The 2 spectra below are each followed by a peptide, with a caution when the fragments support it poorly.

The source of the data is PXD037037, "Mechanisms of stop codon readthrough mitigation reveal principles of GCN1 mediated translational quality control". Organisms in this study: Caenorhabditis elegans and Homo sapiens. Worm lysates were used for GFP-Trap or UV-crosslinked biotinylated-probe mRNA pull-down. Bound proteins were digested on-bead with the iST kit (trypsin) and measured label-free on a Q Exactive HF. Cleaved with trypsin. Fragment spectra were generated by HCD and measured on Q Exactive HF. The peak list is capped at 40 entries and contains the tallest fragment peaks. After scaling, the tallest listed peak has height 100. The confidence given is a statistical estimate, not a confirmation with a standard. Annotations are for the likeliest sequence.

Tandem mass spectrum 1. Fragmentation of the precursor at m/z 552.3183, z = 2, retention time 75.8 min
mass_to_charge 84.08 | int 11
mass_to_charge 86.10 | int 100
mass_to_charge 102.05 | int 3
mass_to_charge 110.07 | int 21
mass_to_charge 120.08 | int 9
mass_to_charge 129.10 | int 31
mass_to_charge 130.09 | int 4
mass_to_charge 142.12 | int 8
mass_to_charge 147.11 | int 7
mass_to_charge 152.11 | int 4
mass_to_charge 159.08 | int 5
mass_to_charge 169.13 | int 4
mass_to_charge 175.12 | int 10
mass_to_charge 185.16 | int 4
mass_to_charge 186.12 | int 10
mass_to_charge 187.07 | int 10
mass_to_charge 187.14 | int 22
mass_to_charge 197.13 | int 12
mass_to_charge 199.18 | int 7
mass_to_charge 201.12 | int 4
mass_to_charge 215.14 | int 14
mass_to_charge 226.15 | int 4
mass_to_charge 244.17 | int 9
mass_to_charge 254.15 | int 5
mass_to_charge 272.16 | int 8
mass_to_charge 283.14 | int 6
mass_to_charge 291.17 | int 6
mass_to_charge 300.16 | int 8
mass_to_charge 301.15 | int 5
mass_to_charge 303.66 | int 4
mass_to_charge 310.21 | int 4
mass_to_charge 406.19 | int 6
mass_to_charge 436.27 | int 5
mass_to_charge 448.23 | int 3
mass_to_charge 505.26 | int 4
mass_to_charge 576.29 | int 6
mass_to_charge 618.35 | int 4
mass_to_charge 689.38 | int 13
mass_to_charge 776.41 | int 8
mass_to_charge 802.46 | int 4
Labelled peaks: 291.17 = y3 +GKS, 406.19 = y4 +D, 505.26 = y5 +V, 618.35 = y6 +L, 689.38 = y7 +A, 776.41 = y8 +S, 215.14 = b2 +LT, 197.13 = b2-H2O, 310.21 = b3-H2O, 187.14 = a2, 159.08 = int SA, 186.12 = int GK, 201.12 = int LS, 254.15 = int LSA-H2O, 272.16 = int LSA, 301.15 = int DGK, 84.08 = imm K-NH3, 86.10 = imm L/I
Proposed peptide: LTLSALVDGKS, 0.99
Explained intensity: 58%; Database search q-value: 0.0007; Protein: Non-selective voltage-gated ion channel VDAC2 (VDAC2, P45880); Precursor neutral mass: 1102.622 Da; Specificity: one end was not made by the enzyme; Order not fixed by the main ion series: L1-T2, G9-S11

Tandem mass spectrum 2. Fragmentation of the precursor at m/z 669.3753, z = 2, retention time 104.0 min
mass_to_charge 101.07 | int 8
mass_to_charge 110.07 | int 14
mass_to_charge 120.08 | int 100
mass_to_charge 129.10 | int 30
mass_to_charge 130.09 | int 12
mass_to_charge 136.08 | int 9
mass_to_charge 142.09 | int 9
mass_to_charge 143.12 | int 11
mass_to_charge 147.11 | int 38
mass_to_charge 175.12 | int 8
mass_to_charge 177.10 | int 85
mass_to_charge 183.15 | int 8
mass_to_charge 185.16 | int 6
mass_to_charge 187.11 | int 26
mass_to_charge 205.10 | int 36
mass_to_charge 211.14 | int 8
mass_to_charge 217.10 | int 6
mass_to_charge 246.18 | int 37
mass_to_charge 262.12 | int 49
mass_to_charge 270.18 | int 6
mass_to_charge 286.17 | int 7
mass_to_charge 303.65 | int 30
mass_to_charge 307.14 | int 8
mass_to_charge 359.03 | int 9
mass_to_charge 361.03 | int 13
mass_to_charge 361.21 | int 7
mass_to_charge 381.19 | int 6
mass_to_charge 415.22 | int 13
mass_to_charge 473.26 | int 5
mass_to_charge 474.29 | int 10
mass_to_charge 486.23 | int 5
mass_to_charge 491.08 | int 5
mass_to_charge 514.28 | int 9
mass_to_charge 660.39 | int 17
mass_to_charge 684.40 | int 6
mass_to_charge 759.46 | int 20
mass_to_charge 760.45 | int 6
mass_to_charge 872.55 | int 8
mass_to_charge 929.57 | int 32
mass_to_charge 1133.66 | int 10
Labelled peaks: 147.11 = y1 +K, 246.18 = y2 +V, 361.21 = y3 +D, 474.29 = y4 +L, 660.39 = y5 +K[Carboxymethyl], 759.46 = y6 +V, 872.55 = y7 +L, 929.57 = y8 +G, 1133.66 = y10 +GF, 205.10 = b2 +GF, 262.12 = b3 +G, 129.10 = y1-H2O, 130.09 = y1-NH3, 177.10 = a2, 270.18 = int GLV, 286.17 = int VK[Carboxymethyl], 415.22 = int K[Carboxymethyl]LD, 514.28 = int VK[Carboxymethyl]LD, 120.08 = imm F
Proposed peptide: GFGFGLVK[Carboxymethyl]LDVK, 0.75
Precursor neutral mass: 1336.736 Da